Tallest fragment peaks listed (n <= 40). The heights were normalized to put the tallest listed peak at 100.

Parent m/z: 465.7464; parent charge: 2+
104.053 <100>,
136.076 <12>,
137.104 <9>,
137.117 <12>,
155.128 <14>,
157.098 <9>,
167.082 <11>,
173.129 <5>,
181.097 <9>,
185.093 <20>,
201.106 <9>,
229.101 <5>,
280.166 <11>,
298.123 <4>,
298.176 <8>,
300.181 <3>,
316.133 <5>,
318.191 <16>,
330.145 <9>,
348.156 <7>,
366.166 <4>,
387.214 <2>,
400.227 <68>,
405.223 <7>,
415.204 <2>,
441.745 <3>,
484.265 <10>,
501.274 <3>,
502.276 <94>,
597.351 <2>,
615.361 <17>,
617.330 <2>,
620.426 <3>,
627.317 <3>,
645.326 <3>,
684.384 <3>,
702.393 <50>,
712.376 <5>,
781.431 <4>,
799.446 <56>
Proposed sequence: MPSLPSYK[Label:13C(6)15N(2)], 0.99
Modified residues: a heavy SILAC label on K8; Calculated mass: 929.4772 Da; Precursor mass error: +1.1 ppm; Explained intensity: 92%; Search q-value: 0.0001; Source protein: Transketolase (TKT, P29401); Location: 303-310; Species: Homo sapiens; Observed mass: 929.478 Da; Order not shown by the fragments: none
Fragment annotation: 104.053 [imm. M]; 136.076 [imm. Y]; 137.117 [y1-H2O]; 155.128 [y1]; 157.098 [internal-PS-CO]; 167.082 [internal-PS-H2O]; 185.093 [internal-PS]; 201.106 [a2]; 229.101 [b2]; 280.166 [internal-PSL-H2O]; 298.123 [b3-H2O]; 298.176 [internal-PSL]; 300.181 [y2-H2O]; 316.133 [b3]; 318.191 [y2]; 330.145 [internal-PSY-H2O]; 348.156 [internal-PSY]; 387.214 [y3-H2O]; 400.227 [y7++]; 405.223 [y3]; 484.265 [y4-H2O]; 502.276 [y4]; 597.351 [y5-H2O]; 615.361 [y5]; 645.326 [internal-PSLPSY]; 684.384 [y6-H2O]; 702.393 [y6]; 781.431 [y7-H2O]; 799.446 [y7]

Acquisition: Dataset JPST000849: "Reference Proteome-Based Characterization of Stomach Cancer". Sample organism: Homo sapiens. Quantitative proteomic characterization of stomach (gastric) cancer cell lines using a SILAC-labelled reference proteome as an internal standard. Several gastric cancer cell lines (SNU-1, SNU-5, SNU-16, MKN-45, MKN-74) were analysed with replicates and peptide fractionation. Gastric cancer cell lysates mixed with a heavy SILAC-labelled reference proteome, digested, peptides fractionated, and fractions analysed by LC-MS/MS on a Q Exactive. Recorded for this sample: strain: MKN-74; material: cells; health: stomach cancer; fraction: fraction 7. Digestion was done with trypsin. Instrument: Q Exactive; fragmentation: HCD.